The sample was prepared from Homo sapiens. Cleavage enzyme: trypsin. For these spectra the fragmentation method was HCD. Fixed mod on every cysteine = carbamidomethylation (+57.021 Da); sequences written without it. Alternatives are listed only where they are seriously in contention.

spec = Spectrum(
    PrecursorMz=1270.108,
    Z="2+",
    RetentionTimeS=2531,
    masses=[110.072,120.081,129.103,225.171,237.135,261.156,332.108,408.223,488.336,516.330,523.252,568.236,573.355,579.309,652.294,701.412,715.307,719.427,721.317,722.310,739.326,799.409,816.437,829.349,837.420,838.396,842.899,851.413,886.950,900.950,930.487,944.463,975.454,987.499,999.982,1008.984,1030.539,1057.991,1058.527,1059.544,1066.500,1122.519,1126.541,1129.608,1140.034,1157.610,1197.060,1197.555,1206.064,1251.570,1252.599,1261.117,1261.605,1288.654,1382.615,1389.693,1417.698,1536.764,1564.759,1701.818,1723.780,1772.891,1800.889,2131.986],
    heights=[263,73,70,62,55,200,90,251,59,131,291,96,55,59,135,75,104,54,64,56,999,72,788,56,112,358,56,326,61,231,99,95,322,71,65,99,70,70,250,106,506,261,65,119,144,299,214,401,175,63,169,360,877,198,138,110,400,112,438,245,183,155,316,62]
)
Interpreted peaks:
261.156 y2
408.223 y3
523.252 y4
652.294 y5
739.326 y6
838.396 y7
975.454 y8
1122.519 y9
1251.570 y10
1382.615 y11
1723.780 y15
516.330 b4
573.355 b5
701.412 b6
816.437 b7
930.487 b8
987.499 b9
1157.610 b11
579.309 b11 2+
1288.654 b12
1417.698 b13
1564.759 b14
1701.818 b15
851.413 b15 2+
1800.889 b16
900.950 b16 2+
944.463 b17 2+
1008.984 b18 2+
2131.986 b19
1066.500 b19 2+
1140.034 b20 2+
1197.060 b21 2+
129.103 y1-H2O
721.317 y6-H2O
799.409 b7-NH3
842.899 b15-NH3 2+
999.982 b18-H2O 2+
1057.991 b19-NH3 2+
488.336 a4
1129.608 a11
1389.693 a13
1536.764 a14
1772.891 a16
1261.605 prec-NH3 2+
237.135 internal HV
332.108 internal SED
110.072 immonium H
120.081 immonium F
1197.555 b21 2+ iso1
Rank 1: RIFVGQDNGAVMEFHVSEDFNK
P(correct): 0.99
Close rivals: none
PTMs: none
Formula: C112H167N31O35S
Theoretical neutral mass: 2538.1962 Da
From protein: WD repeat and FYVE domain-containing protein 1 (WDFY1, Q8IWB7)
Neutral mass: 2538.201 Da